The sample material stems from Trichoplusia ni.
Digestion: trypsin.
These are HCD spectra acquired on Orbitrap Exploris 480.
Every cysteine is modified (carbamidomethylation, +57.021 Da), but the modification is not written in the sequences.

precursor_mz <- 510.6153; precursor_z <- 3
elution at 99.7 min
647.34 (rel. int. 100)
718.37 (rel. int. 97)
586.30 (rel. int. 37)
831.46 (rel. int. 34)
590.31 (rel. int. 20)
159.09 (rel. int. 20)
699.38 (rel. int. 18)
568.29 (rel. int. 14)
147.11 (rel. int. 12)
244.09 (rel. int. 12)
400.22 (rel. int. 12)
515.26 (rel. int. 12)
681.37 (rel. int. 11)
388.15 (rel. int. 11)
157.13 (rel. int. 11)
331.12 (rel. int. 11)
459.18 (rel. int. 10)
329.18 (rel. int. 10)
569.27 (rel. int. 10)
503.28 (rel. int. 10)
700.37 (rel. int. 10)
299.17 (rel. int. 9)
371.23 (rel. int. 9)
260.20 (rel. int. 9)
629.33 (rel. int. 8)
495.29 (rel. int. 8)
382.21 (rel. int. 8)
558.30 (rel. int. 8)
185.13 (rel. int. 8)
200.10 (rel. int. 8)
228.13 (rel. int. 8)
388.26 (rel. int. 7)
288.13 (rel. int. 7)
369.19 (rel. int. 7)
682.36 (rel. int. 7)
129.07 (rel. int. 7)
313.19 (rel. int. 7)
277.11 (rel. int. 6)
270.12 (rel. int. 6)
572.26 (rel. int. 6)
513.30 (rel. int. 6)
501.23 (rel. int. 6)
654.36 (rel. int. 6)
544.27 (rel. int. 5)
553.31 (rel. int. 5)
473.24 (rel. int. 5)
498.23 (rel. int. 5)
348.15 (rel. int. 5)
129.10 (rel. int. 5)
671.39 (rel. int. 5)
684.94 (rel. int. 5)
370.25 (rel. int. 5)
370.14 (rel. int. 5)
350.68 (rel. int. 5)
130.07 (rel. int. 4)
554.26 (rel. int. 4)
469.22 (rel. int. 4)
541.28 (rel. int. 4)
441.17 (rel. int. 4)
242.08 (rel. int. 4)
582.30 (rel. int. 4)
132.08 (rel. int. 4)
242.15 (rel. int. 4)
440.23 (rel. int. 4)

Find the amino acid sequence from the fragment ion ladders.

The 3+ precursor at m/z 510.6153 corresponds to a neutral mass of 1528.824 Da.

Beginning at water plus a proton (19.018), read the y ions from the C-terminus:
y1 147.11: +128.09 = K
y2 260.20: +113.09 = L/I
y3 388.26: +128.06 = Q
y4 503.28: +115.02 = D
y5 590.31: +87.03 = S
y6 647.34: +57.03 = G
y7 718.37: +71.03 = A
y8 831.46: +113.09 = L/I
MH+ minus the last y ion: 698.37 = a gap that this step does not resolve

b-ion series, N-terminus onward, starting at 1.007 (a proton):
b2 288.13: +287.12 = possibly M + R, or T + W (order not shown)
b4 515.26: +227.13 = possibly A + R, or L/I + N, or Q + V (order not shown)
b5 586.30: +71.04 = A
b6 699.38: +113.08 = L/I

What the steps support is <gap 287.12><gap 227.13>ALLAGSDQLK; they leave the rest open. L is written for L/I.

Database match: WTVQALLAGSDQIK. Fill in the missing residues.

WT weighs 287.127, for the gap of 287.12.
VQ weighs 227.127, for the gap of 227.13.
Total: 1528.825 Da calculated, 1528.824 Da from the precursor.

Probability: 0.99
Peaks accounted for: 129.07 [int(AG)], 129.10 [y1-H2O], 147.11 [y1], 157.13 [int(AL-CO)], 159.09 [immonium W], 185.13 [int(AL)], 200.10 [int(QA)], 228.13 [int(VQ)], 242.15 [int(QI)], 244.09 [int(DQ)], 260.20 [y2], 270.12 [b2-H2O], 288.13 [b2], 299.17 [int(VQA)], 313.19 [int(QAL)], 329.18 [int(TVQ)], 331.12 [int(SDQ)], 350.68 [y7-H2O²⁺], 369.19 [b3-H2O], 370.25 [y3-H2O], 371.23 [y3-NH3], 388.15 [int(GSDQ)], 388.26 [y3], 400.22 [int(TVQA)], 498.23 [b4-NH3], 503.28 [y4], 515.26 [b4], 558.30 [a5], 568.29 [b5-H2O], 569.27 [b5-NH3], 586.30 [b5], 590.31 [y5], 629.33 [y6-H2O], 647.34 [y6], 671.39 [a6], 681.37 [b6-H2O], 682.36 [b6-NH3], 699.38 [b6], 718.37 [y7], 831.46 [y8]